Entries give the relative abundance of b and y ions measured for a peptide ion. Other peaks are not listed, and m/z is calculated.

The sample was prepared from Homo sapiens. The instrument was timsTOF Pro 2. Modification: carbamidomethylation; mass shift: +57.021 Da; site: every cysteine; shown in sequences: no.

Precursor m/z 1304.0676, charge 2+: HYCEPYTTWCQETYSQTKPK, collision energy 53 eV
(244.17 98) [y2]  (301.13 100) [b2]  (461.16 89) [b3]  (473.31 68) [y4]  (590.20 39) [b4]  (688.40 81) [y6]  (1052.41 48) [b8]

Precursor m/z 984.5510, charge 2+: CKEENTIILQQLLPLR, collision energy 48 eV
(289.13 28) [b2]  (385.26 26) [y3]  (418.18 34) [b3]  (498.34 31) [y4]  (547.22 68) [b4]  (611.42 20) [y5]  (739.48 27) [y6]  (867.54 21) [y7]  (875.39 36) [b7]  (980.63 32) [y8]
(988.48 23) [b8]  (1093.71 43) [y9]  (1101.56 100) [b9]  (1357.68 16) [b11]  (1679.97 20) [y14]  (1680.90 15) [b14]

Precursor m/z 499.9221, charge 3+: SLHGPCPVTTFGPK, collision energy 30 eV
(301.19 63) [y3]  (326.65 48) [b6 2+]  (338.18 71) [b3]  (375.17 69) [b7 2+]  (395.20 40) [b4]  (423.74 100) [y8 2+]  (448.26 35) [y4]  (475.23 25) [b9 2+]  (492.26 48) [b5]  (549.30 71) [y5]
(650.35 70) [y6]  (652.29 92) [b6]  (676.33 75) [b13 2+]  (749.34 45) [b7]  (749.42 52) [y7]  (846.47 81) [y8]  (848.41 31) [b8]

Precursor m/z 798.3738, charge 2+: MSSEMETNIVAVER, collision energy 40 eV
(304.16 100) [y2]  (435.15 40) [b4]  (474.27 43) [y4]  (573.34 72) [y5]  (686.42 29) [y6]  (695.24 54) [b6]  (800.46 14) [y7]  (901.51 50) [y8]  (1023.41 37) [b9]  (1030.55 28) [y9]
(1122.48 33) [b10]  (1161.59 29) [y10]  (1290.64 29) [y11]

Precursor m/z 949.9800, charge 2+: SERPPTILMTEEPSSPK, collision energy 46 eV
(244.17 97) [y2]  (331.20 62) [y3]  (515.28 98) [y5]  (644.32 32) [y6]  (668.34 47) [b6]  (781.42 42) [b7]  (1025.54 55) [b9]  (1255.64 37) [b11]  (1384.68 100) [b12]

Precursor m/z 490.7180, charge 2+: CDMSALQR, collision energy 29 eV
(303.18 89) [y2]  (407.11 74) [b3]  (416.26 74) [y3]  (565.17 64) [b5]  (574.33 100) [y5]  (705.37 86) [y6]  (820.40 31) [y7]

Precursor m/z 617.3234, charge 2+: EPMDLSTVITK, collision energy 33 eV
(227.10 46) [b2]  (248.16 54) [y2]  (358.14 36) [b3]  (361.24 65) [y3]  (460.31 29) [y4]  (774.33 39) [b7]  (873.40 26) [b8]  (986.49 24) [b9]  (1007.54 100) [y9]

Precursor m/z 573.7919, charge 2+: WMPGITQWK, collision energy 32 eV
(318.13 28) [b2]  (333.19 20) [y2]  (461.25 24) [y3]  (472.20 22) [b4]  (562.30 35) [y4]  (675.38 10) [y5]  (732.40 27) [y6]  (814.39 13) [b7]  (829.46 100) [y7]  (960.50 23) [y8]

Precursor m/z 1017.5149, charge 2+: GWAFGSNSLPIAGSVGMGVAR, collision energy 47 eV
(315.15 49) [b3]  (402.25 69) [y4]  (606.27 100) [b6]  (776.41 25) [y8]  (807.34 48) [b8]  (833.43 24) [y9]  (904.47 69) [y10]  (920.43 16) [b9]  (1017.55 42) [y11]  (1114.60 72) [y12]
(1227.69 16) [y13]  (1314.72 45) [y14]

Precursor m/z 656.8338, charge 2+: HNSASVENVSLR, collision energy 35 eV
(339.14 57) [b3]  (717.39 29) [y6]  (816.46 49) [y7]  (839.36 61) [b8]  (903.49 64) [y8]  (974.53 39) [y9]  (1061.56 100) [y10]  (1175.60 90) [y11]

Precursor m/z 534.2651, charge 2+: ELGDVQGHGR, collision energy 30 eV
(426.22 58) [y4]  (514.25 27) [b5]  (554.28 26) [y5]  (653.35 100) [y6]  (768.37 38) [y7]  (825.40 48) [y8]  (836.39 36) [b8]